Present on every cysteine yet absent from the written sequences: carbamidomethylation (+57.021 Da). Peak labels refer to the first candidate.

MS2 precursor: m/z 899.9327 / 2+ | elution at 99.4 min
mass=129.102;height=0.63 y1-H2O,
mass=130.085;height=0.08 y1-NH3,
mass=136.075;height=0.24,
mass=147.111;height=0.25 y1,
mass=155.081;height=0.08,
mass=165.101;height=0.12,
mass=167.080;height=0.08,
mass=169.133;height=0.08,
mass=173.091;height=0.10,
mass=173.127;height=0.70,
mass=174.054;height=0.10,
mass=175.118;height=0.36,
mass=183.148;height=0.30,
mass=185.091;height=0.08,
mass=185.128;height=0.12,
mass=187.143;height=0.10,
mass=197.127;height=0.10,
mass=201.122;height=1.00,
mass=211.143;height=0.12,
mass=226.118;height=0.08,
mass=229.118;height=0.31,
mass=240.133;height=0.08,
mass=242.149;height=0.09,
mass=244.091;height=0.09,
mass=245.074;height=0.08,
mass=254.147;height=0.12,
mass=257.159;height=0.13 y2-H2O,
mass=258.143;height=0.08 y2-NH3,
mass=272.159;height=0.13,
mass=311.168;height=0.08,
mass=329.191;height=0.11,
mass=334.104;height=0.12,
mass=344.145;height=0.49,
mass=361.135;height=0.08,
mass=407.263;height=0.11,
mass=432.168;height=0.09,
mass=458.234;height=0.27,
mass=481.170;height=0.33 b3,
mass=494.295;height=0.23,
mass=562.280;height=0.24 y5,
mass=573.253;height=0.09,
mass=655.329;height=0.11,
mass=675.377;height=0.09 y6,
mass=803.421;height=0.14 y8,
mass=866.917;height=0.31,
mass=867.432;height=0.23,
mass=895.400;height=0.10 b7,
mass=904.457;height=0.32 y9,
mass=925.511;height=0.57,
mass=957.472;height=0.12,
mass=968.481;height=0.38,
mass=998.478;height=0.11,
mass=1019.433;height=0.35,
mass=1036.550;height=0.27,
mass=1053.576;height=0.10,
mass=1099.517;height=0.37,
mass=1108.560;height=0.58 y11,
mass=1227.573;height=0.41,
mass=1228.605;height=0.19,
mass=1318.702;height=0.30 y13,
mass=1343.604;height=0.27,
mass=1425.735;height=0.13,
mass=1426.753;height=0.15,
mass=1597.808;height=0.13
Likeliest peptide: FW(diox)DPLGFTGALSAEQK (weak, 40%)

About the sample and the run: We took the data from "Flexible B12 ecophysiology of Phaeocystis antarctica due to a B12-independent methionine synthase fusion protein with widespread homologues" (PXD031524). Biological source: Phaeocystis antarctica. Tryptic digests of culture proteins; trap and C18 reverse-phase nano-LC (140 min gradient) on a Q Exactive Orbitrap, data-dependent top-10 MS2, label-free. Protein cleavage by trypsin. Acquisition was done on Q Exactive.